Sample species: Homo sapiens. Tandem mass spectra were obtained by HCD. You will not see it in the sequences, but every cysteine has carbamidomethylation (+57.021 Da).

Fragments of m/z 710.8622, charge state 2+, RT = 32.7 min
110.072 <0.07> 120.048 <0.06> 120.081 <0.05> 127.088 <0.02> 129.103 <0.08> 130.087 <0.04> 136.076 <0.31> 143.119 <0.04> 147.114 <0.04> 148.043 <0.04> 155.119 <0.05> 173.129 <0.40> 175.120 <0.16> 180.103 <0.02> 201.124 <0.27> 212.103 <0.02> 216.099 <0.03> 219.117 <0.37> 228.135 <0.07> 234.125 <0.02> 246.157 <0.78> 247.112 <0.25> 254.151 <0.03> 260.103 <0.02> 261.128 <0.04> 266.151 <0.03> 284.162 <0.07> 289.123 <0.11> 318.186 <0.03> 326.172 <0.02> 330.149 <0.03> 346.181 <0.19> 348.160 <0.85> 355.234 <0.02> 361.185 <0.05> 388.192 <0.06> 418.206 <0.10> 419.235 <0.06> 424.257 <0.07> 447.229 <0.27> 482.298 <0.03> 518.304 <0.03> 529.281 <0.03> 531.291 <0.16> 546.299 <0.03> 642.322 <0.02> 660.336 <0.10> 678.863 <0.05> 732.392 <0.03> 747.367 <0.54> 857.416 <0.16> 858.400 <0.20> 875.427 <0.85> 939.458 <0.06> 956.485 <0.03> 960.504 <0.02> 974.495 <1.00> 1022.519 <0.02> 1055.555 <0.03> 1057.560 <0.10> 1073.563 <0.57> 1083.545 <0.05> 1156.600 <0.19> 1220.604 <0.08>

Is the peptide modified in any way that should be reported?
Yes. Present: oxidation on M3.

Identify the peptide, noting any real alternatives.
SIM(ox)VVQSEIGDAR, 0.99

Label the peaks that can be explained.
{"a_2": 173.129, "y_1": 175.120, "b_2": 201.124, "internal QS": 216.099, "internal M(ox)V-CO": 219.117, "internal VQ": 228.135, "y_2": 246.157, "internal M(ox)V": 247.112, "internal IM(ox)": 261.128, "b_3-CH4SO": 284.162, "b_3-H2O": 330.149, "internal M(ox)VV": 346.181, "b_3": 348.160, "y_3": 361.185, "y_4": 418.206, "a_4": 419.235, "b_4": 447.229, "b_5-CH4SO": 482.298, "a_5": 518.304, "y_5": 531.291, "b_5": 546.299, "y_6-H2O": 642.322, "y_6": 660.336, "precursor-CH4SO²⁺": 678.863, "y_7": 747.367, "y_8-H2O": 857.416, "y_8-NH3": 858.400, "y_8": 875.427, "y_9-H2O": 956.485, "y_9": 974.495, "y_10-H2O": 1055.555, "y_10": 1073.563, "y_11-CH4SO": 1156.600, "y_11": 1220.604}

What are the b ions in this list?
b2, b3, b4 and b5.

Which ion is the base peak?
m/z 974.495, ion y_9, the last 9 residues (VQSEIGDAR), charge 1+.